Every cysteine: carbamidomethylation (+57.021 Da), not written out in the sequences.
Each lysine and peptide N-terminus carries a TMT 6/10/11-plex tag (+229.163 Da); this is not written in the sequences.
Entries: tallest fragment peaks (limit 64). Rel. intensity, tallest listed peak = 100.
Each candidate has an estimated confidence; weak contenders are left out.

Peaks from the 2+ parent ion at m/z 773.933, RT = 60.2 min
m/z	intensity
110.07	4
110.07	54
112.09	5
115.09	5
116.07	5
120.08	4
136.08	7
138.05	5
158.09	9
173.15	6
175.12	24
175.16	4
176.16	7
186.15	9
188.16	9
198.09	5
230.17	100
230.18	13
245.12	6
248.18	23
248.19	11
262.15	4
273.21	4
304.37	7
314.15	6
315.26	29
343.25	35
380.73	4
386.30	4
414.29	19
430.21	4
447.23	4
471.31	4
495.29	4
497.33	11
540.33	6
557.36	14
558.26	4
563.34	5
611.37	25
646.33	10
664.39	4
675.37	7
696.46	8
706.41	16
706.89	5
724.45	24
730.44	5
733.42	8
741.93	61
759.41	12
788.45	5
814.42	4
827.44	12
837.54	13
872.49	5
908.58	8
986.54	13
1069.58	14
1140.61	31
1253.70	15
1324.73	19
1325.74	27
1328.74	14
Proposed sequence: LAM(ox)NILAQNASR
Confidence: very high, 99%
Other candidates: none
Monoisotopic mass: 1545.8500 Da; Explained intensity: 58%; Cleavages seen: 9 of 11; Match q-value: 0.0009; Protein match: 1-phosphatidylinositol 4,5-bisphosphate phosphodiesterase beta-3 (PLCB3, Q01970); Species: Homo sapiens
Marked peaks: 175.12: y1 | 262.15: y2 | 447.23: y4 | 646.33: y6 | 759.41: y7 | 872.49: y8 | 986.54: y9 | 343.25: b1 | 414.29: b2 | 675.37: b4 | 788.45: b5 | 158.09: y1-NH3 | 245.12: y2-NH3 | 430.21: y4-NH3 | 558.26: y5-NH3 | 1069.58: y10-CH4SO | 1140.61: y11-CH4SO | 497.33: b3-CH4SO | 611.37: b4-CH4SO | 724.45: b5-CH4SO | 837.54: b6-CH4SO | 908.58: b7-CH4SO | 315.26: a1 | 386.30: a2 | 741.93: parent-CH4SO++ | 314.15: int AQN | 112.09: immonium R-NH3 | 230.17: cleaved tag

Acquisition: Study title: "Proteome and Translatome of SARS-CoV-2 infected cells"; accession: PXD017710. Organism of origin: Homo sapiens. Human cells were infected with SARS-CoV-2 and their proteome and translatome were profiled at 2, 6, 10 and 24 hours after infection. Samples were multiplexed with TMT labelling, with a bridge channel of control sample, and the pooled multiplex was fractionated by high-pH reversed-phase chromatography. Sample details: run type: fraction series; material: cells; fraction: 8. The digest was prepared with trypsin. MS instrument: Q Exactive HF | fragmentation: HCD.